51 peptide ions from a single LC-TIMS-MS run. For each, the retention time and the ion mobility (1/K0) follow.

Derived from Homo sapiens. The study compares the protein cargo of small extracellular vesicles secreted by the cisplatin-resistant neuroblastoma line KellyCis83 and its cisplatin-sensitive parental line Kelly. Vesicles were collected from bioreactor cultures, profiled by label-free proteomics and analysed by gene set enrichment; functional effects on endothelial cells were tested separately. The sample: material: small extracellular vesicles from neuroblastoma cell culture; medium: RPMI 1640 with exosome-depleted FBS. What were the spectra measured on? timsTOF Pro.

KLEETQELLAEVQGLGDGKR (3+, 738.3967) RT 37.4 min; 1/K0 = 0.987
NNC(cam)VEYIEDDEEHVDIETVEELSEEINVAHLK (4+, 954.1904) RT 53.8 min; 1/K0 = 1.107
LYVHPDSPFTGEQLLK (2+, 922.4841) RT 35.8 min; 1/K0 = 1.144
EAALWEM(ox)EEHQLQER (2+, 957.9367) RT 29.8 min; 1/K0 = 1.167
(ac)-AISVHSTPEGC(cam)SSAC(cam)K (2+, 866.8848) RT 15.4 min; 1/K0 = 1.074
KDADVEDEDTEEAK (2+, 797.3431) RT 9.9 min; 1/K0 = 1.015
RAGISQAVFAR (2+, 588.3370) RT 17.8 min; 1/K0 = 0.915
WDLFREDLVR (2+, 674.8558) RT 39.4 min; 1/K0 = 0.976
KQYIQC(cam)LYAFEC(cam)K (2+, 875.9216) RT 31.2 min; 1/K0 = 1.080
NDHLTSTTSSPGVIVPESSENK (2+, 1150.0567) RT 22.1 min; 1/K0 = 1.189
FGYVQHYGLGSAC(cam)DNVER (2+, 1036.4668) RT 26.0 min; 1/K0 = 1.170
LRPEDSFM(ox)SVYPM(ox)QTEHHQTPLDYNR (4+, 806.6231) RT 26.9 min; 1/K0 = 0.964
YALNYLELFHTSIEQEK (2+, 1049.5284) RT 46.2 min; 1/K0 = 1.232
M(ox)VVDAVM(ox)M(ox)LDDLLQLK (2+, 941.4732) RT 56.1 min; 1/K0 = 1.152
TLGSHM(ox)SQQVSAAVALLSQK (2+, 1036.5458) RT 33.0 min; 1/K0 = 1.198
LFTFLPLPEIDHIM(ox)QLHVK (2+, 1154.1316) RT 51.0 min; 1/K0 = 1.327
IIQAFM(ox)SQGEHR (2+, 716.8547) RT 15.5 min; 1/K0 = 1.010
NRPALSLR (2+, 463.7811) RT 13.3 min; 1/K0 = 0.826
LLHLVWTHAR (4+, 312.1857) RT 23.7 min; 1/K0 = 0.694
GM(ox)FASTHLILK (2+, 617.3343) RT 24.4 min; 1/K0 = 0.922
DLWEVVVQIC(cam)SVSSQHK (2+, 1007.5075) RT 52.4 min; 1/K0 = 1.227
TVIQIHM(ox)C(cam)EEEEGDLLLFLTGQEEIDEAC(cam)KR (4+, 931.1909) RT 50.7 min; 1/K0 = 1.091
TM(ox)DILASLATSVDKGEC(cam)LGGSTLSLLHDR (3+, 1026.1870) RT 51.5 min; 1/K0 = 1.214
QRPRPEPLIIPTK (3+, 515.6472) RT 18.7 min; 1/K0 = 0.833
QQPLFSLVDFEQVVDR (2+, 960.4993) RT 56.1 min; 1/K0 = 1.130
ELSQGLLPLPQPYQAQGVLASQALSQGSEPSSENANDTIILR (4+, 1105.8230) RT 54.1 min; 1/K0 = 1.233
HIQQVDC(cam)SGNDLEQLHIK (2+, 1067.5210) RT 24.0 min; 1/K0 = 1.176
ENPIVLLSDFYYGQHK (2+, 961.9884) RT 50.8 min; 1/K0 = 1.203
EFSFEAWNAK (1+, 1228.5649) RT 36.5 min; 1/K0 = 1.250
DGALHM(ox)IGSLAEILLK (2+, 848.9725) RT 53.6 min; 1/K0 = 1.099
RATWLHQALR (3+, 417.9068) RT 15.3 min; 1/K0 = 0.769
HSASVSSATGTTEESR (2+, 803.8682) RT 9.4 min; 1/K0 = 1.011
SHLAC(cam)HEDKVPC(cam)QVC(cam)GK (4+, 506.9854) RT 10.3 min; 1/K0 = 0.809
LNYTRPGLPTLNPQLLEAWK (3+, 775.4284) RT 47.6 min; 1/K0 = 0.922
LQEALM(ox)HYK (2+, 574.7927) RT 12.6 min; 1/K0 = 0.895
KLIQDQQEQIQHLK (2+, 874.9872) RT 17.1 min; 1/K0 = 1.112
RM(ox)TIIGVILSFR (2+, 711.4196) RT 48.5 min; 1/K0 = 1.005
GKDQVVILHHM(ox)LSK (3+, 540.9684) RT 13.5 min; 1/K0 = 0.822
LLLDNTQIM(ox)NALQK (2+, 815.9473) RT 37.9 min; 1/K0 = 1.069
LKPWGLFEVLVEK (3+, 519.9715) RT 51.6 min; 1/K0 = 0.805
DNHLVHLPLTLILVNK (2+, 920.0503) RT 46.1 min; 1/K0 = 1.158
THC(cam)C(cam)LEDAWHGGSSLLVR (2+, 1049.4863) RT 31.0 min; 1/K0 = 1.174
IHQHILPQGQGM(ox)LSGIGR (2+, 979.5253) RT 21.5 min; 1/K0 = 1.151
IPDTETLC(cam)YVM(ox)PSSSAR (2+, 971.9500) RT 30.4 min; 1/K0 = 1.132
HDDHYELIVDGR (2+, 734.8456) RT 19.8 min; 1/K0 = 0.986
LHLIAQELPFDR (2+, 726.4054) RT 36.6 min; 1/K0 = 1.000
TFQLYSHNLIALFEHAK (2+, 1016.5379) RT 45.1 min; 1/K0 = 1.220
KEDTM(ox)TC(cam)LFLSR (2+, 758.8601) RT 23.5 min; 1/K0 = 1.010
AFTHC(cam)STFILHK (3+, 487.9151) RT 19.2 min; 1/K0 = 0.754
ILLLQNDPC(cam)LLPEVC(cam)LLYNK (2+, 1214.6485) RT 57.9 min; 1/K0 = 1.308
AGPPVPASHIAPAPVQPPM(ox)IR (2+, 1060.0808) RT 30.8 min; 1/K0 = 1.180